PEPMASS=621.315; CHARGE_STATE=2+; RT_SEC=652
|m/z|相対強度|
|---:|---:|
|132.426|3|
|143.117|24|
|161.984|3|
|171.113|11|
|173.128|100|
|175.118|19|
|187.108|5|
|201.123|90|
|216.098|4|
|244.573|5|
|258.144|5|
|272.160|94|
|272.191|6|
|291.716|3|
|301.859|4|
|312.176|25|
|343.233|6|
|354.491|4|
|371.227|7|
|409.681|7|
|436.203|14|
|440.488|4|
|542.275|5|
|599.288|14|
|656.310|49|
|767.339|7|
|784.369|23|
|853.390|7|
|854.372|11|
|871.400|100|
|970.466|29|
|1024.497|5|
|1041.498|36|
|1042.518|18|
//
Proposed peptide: SIAVSQGGTEHR
Certainty: 0.99
Other contenders: none close
Modifications: none
Molecular formula: C50H84N18O19
Share of listed intensity explained: 91%
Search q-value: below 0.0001
Precursor neutral mass: 1240.615 Da
Peak labels:
  175.12 y1+
  312.18 y2+
  599.29 y5+
  656.31 y6+
  784.37 y7+
  871.40 y8+
  436.20 y8++
  970.47 y9+
  1041.50 y10+
  201.12 b2+
  272.16 b3+
  371.23 b4+
  767.34 y7-NH3+
  853.39 y8-H2O+
  854.37 y8-NH3+
  173.13 a2+
  343.23 a4+
  143.12 internal AV-CO
  171.11 internal AV
  187.11 internal VS
  216.10 internal SQ
  258.14 internal AVS

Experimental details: The enzyme used for digestion was trypsin. Fragmentation by HCD; spectra measured on Q Exactive.